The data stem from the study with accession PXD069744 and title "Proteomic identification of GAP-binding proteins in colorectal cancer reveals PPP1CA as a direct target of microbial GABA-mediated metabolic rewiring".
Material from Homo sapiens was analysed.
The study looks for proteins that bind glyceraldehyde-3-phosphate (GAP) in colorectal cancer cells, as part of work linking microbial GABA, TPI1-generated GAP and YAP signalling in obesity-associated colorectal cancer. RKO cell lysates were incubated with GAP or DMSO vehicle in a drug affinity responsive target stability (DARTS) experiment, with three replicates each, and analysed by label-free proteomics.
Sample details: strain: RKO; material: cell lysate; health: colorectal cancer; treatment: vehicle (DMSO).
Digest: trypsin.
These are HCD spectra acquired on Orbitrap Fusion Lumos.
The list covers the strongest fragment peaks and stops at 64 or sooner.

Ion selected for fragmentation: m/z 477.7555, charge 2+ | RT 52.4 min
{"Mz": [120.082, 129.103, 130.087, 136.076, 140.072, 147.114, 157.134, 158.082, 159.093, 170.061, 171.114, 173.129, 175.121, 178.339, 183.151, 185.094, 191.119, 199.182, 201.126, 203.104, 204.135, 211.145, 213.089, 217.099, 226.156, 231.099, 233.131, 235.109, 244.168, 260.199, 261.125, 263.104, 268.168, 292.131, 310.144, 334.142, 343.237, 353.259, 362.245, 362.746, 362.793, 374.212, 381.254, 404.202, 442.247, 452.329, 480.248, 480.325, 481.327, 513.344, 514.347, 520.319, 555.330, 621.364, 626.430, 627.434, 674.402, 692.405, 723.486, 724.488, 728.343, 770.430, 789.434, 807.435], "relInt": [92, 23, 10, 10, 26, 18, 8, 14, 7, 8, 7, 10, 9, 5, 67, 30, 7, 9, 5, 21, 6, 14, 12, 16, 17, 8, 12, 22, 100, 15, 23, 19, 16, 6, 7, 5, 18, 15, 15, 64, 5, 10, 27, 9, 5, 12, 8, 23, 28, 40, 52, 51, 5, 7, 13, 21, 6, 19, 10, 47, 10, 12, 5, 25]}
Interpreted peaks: [(147.114, "y1"), (260.199, "y2"), (520.319, "y4"), (621.364, "y5"), (692.405, "y6"), (807.435, "y7"), (263.104, "b2"), (334.142, "b3"), (129.103, "y1-H2O"), (130.087, "y1-NH3"), (674.402, "y6-H2O"), (789.434, "y7-H2O"), (235.109, "a2"), (374.212, "internal-PYI"), (120.082, "imm(F)"), (136.076, "imm(Y)")]
Candidates, best first: {"FDATPYIK": 0.99}
Chemical formula: C46H67N9O13
Calculated mass: 953.4858 Da
Bond coverage: 6 of 7
Observed mass: 953.496 Da